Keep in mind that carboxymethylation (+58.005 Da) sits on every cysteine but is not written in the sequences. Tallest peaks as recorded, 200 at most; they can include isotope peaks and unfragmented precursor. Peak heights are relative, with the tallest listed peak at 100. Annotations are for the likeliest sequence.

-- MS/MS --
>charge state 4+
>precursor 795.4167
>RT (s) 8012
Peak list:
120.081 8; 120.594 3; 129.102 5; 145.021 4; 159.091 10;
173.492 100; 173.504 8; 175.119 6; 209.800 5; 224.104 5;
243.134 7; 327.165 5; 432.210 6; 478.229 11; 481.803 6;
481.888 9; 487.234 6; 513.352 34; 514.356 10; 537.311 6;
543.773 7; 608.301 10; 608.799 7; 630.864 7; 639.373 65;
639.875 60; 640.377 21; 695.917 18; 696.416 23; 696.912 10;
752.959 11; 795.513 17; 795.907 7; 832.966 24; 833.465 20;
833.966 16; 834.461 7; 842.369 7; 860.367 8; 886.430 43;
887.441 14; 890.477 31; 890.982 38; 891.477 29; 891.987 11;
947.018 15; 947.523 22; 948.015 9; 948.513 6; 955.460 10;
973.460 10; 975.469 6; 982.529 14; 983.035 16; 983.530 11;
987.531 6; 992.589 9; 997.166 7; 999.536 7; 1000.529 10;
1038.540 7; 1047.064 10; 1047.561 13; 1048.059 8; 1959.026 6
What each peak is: 175.119 y1 +R, 513.352 y4 +KPL, 639.373 y11++, 695.917 y12++ +L, 832.966 y14++ +CI, 890.477 y15++ +D, 947.018 y16++ +L, 982.529 y17++ +A, 1047.064 y18++ +E, 860.367 b9, 973.460 b10 +L, 487.234 b10++, 543.773 b11++ +L, 608.301 b12++ +E, 630.864 y11-NH3++, 1038.540 y18-NH3++, 842.369 b9-H2O, 955.460 b10-H2O, 478.229 b10-H2O++, 243.134 int LE, 514.356 y4 13C, 608.799 b12++ 13C, 639.875 y11++ 13C, 640.377 y11++ 13C2, 696.416 y12++ 13C, 696.912 y12++ 13C2, 833.465 y14++ 13C, 833.966 y14++ 13C2, 834.461 y14++ 13C3, 890.982 y15++ 13C, 891.477 y15++ 13C2, 947.523 y16++ 13C, 983.035 y17++ 13C, 983.530 y17++ 13C2, 1047.561 y18++ 13C, 1048.059 y18++ 13C2
Plausible peptides:
* KDGNAS(fo)GTTLLEALDCILPPTRPTDKPLR [doubtful]
* KDGNASGT(fo)TLLEALDCILPPTRPTDKPLR [doubtful]
* KDGNASGTT(fo)LLEALDCILPPTRPTDKPLR [doubtful]
Observed mass: 3177.638 Da

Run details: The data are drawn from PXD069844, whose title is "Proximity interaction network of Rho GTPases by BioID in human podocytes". This sample is of Homo sapiens origin. Experimental condition: material: immortalized podocytes, streptavidin pulldown. Protease for the digest: trypsin. The mass spectrometer used for acquisition was Orbitrap Fusion.